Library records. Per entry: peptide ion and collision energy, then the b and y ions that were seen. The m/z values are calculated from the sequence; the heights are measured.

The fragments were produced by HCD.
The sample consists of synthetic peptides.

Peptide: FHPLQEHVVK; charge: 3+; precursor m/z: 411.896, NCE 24
147.113	8	y1
241.658	2	y4++
246.181	5	y2
285.135	68	b2
312.169	1	b5++
345.250	3	y3
370.208	1	y6++
382.187	1	b3
426.751	4	y7++
445.219	3	b7++
475.277	100	y8++
482.309	4	y4
494.754	4	b8++
543.806	3	y9++
544.288	3	b9++
611.351	6	y5
623.330	1	b5
739.410	17	y6
752.373	1	b6
852.494	9	y7
889.432	1	b7

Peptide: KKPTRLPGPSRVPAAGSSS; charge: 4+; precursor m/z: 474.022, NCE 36
106.050	91	y1
129.102	100	b2++
193.082	26	y2
257.197	26	b2
280.114	1	y3
306.203	1	b5++
362.745	1	b6++
406.919	1	b11+++
439.942	3	b12+++
495.972	15	b14+++
519.651	9	b15+++
531.825	1	b10++
538.658	19	b16+++
567.669	18	b17+++
596.680	5	b18+++
659.409	1	b12++
807.484	16	b16++
851.000	5	b17++

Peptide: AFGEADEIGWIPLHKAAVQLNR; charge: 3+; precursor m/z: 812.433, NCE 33
175.119	10	y1
219.113	38	b2
276.134	27	b3
289.162	4	y2
402.246	4	y3
405.177	18	b4
450.275	5	y8++
476.214	3	b5
518.804	30	y9++
530.305	9	y4
575.346	2	y10++
591.241	3	b6
623.873	100	y11++
629.373	7	y5
680.415	22	y12++
700.410	14	y6
720.284	4	b7
771.447	38	y7
773.454	8	y13++
801.965	52	y14++
858.507	22	y15++
899.542	27	y8
923.028	10	y16++
980.542	15	y17++
1016.060	18	y18++
1036.601	16	y9
1109.092	23	y20++
1149.685	5	y10
1246.738	87	y11
1359.822	10	y12
1602.923	3	y14

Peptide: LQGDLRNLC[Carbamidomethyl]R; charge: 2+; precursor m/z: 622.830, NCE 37
175.119	27	y1
242.150	12	b2
299.171	2	b3
335.150	6	y2
359.693	3	y5++
414.198	2	b4
416.235	100	y6++
448.234	5	y3
473.748	2	y7++
502.259	3	y8++
562.277	16	y4
566.288	5	y9++
683.383	3	b6
797.426	4	b7
831.462	1	y6
910.510	3	b8
1003.510	1	y8
1070.541	3	b9

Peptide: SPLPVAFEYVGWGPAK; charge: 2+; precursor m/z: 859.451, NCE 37
147.113	12	y1
185.092	100	b2
218.150	7	y2
298.176	28	b3
315.203	43	y3
372.224	97	y4
395.229	10	b4
494.297	3	b5
558.303	36	y5
565.334	1	b6
615.325	84	y6
710.867	2	y13++
712.403	1	b7
714.393	27	y7
841.445	1	b8
877.457	23	y8
1004.509	1	b9
1006.499	16	y9
1153.568	17	y10
1224.605	27	y11
1323.673	7	y12
1403.699	1	b13
1420.726	14	y13
1533.810	1	y14

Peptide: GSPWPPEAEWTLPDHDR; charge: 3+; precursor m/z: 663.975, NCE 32
145.061	1	b2
175.119	9	y1
242.114	4	b3
290.146	1	y2
320.146	10	y5++
376.688	1	y6++
427.205	18	y3
427.212	18	y7++
428.193	6	b4
520.251	1	y8++
525.246	3	b5
542.232	2	y4
639.284	40	y5
733.339	14	y12++
752.369	9	y6
781.865	100	y13++
853.416	11	y7
874.905	2	y14++
1039.496	6	y8
1168.538	2	y9
1239.575	3	y10
1368.618	2	y11
1465.671	2	y12

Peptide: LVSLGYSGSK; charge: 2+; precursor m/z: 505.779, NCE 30
147.113	12	y1
213.160	30	b2
234.145	2	y2
291.166	4	y3
300.192	8	b3
378.198	8	y4
399.703	1	y8++
449.237	1	y9++
541.262	4	y5
598.283	30	y6
711.367	13	y7
798.399	100	y8
897.468	9	y9